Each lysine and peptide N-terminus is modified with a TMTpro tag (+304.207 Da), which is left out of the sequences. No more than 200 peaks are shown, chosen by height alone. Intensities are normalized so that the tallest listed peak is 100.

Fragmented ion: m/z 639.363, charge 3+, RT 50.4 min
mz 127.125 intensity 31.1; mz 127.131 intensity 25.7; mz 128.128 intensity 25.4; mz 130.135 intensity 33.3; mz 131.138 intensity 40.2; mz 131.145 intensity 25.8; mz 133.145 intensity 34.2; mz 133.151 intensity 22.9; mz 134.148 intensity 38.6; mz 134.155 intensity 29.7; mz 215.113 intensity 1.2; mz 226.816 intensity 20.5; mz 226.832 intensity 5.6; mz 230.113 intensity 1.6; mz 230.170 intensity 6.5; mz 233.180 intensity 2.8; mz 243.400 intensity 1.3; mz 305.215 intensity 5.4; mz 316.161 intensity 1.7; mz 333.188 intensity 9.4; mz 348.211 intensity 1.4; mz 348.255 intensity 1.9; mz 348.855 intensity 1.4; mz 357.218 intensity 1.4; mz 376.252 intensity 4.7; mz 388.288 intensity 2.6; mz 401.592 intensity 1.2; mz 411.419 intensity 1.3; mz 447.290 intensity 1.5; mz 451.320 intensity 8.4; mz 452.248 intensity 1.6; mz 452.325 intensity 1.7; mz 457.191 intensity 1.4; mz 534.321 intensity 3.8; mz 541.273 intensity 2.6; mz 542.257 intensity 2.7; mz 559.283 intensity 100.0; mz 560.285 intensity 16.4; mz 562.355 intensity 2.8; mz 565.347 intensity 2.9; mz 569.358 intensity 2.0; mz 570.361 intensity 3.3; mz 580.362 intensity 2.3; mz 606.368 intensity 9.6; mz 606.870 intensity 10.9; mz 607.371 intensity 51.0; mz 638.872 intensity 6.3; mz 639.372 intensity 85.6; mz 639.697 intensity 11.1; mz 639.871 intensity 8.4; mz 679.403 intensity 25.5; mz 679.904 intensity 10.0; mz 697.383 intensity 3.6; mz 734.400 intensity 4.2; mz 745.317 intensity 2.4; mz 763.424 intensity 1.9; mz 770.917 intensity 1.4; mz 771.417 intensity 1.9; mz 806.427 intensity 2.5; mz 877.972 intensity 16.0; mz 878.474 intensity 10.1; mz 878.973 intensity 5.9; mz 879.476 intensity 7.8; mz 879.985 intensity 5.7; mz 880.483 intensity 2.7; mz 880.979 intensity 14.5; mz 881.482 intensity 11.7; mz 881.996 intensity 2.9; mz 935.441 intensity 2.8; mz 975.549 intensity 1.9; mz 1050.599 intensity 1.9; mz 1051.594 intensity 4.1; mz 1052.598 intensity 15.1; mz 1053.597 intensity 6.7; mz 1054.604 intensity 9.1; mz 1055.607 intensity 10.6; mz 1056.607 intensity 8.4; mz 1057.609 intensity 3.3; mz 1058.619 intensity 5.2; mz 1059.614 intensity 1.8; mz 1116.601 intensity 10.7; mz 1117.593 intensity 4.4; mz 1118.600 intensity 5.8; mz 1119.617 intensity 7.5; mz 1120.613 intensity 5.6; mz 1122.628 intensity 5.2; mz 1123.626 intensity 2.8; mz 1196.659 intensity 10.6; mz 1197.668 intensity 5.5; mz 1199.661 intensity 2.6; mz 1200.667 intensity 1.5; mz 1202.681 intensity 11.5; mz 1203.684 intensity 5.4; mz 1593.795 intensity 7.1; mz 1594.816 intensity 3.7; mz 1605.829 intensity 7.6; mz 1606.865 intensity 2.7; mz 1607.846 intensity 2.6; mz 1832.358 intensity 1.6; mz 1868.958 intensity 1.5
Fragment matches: tag reporter = 127.125, tag reporter = 127.131, tag reporter = 128.128, tag reporter = 130.135, tag reporter = 131.138, tag reporter = 131.145, tag reporter = 133.145, tag reporter = 133.151, tag reporter = 134.148, tag reporter = 134.155, y2-17 = 215.113, cleaved tag = 305.215, y3-17 = 316.161, y3 = 333.188, a1 = 348.255, b1 = 376.252, b2 = 447.290, b3 = 534.321, y5-18 = 541.273, y5-17 = 542.257, y5 = 559.283, y5 isotope = 560.285, b5^2+ = 565.347, b7^2+ = 679.403, b7^2+ isotope = 679.904, b4 = 697.383, y11^2+ = 770.917, y11^2+ isotope = 771.417, y8-17 = 1202.681, y8-17 isotope = 1203.684
First choice: AASYKLDPETGR
Conf.: secure
Modifications: only the fixed ones
Formula: C72[13C]14H140N18[15N]4O26
Share of listed intensity explained: 51%
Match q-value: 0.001
From protein: Serine hydroxymethyltransferase (glyA, Q6MLK1)
Species: Bdellovibrio bacteriovorus
Stretches of unproven order: L6-D7, P8-E9, T10-R12

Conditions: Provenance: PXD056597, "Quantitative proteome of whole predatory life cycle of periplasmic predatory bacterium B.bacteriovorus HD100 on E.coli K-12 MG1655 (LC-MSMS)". Organism of origin: Bdellovibrio bacteriovorus HD100. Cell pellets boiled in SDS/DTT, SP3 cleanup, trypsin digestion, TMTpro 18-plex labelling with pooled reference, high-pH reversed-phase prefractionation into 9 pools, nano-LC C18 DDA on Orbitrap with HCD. Sample details: strain: HD100 and K-12 MG1655; material: cell pellet; genotype: wild type; medium: Ca/HEPES buffer. The protein sample was treated with trypsin for digestion. Tandem mass spectra were obtained on Orbitrap Fusion Lumos.